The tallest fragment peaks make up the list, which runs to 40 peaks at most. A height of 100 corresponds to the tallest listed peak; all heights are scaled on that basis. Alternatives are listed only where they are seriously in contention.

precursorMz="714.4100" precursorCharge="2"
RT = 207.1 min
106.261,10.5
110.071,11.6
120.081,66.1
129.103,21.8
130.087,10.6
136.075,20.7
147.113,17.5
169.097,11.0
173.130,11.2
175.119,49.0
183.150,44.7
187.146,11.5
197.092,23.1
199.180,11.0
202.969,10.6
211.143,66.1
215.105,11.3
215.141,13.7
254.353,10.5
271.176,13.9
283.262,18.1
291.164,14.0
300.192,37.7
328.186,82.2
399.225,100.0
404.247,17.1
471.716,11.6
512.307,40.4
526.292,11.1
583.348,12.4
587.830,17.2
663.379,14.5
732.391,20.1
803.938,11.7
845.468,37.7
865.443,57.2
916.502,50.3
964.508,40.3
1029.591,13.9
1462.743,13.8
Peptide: (+42.01)-TALALAIAQELGSK (99%)
Elemental formula: C63H110N16O21; Calculated mass: 1426.8031 Da; Backbone bonds with an ion: 9 of 13; From protein: RuvB-like 1 (RUVBL1, Q9Y265); Protein positions: 77-90; Protein's organism: Homo sapiens
What each peak is:
y1: 147.113
y3: 291.164
y4: 404.247
y7: 732.391
y8: 845.468
y9: 916.502
y10: 1029.591
b2: 215.105
b3: 328.186
b4: 399.225
b5: 512.307
b6: 583.348
y1-H2O: 129.103
y1-NH3: 130.087
b2-H2O: 197.092
a3: 300.192

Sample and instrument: Sample organism: Homo sapiens. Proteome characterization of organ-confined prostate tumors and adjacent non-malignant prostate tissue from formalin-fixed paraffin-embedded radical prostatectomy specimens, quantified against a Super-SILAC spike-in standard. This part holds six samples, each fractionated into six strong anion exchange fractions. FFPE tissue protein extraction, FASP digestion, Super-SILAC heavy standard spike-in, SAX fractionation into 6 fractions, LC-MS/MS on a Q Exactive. The proteins were cleaved with trypsin. The peptide ions were fragmented by HCD.